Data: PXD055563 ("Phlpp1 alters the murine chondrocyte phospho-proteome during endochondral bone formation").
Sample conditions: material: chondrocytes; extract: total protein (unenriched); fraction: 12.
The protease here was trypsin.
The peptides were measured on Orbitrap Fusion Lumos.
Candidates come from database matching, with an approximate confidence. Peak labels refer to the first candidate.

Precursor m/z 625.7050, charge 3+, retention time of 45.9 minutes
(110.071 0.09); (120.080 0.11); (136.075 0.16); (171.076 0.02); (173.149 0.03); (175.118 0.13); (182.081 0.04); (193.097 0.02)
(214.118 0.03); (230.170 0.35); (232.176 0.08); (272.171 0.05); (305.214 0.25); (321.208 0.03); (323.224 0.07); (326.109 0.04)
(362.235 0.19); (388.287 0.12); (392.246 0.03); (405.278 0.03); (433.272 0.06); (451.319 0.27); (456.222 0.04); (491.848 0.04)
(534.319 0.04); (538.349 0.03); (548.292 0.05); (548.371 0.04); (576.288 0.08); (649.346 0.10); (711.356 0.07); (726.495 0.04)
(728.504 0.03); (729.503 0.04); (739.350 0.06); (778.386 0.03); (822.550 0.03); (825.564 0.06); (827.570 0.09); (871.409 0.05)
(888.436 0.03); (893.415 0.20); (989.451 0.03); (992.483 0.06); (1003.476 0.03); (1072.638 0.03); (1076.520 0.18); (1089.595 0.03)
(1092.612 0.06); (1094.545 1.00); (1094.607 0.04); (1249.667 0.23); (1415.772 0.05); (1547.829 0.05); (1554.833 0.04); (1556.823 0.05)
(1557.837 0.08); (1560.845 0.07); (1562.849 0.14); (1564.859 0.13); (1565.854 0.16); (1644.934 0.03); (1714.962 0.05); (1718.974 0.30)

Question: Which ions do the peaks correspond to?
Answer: 451.32 is y1, 491.85 is y3(2+), 362.24 is b1, 433.27 is b2, 534.32 is b3, 649.35 is b4, 778.39 is b5, 893.42 is b6, 992.48 is b7, 405.28 is a2, 305.21 is whole tag

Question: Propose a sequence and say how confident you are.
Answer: {"(+304.21)-GATDEDVK(+304.21)K(+304.21)": "secure"}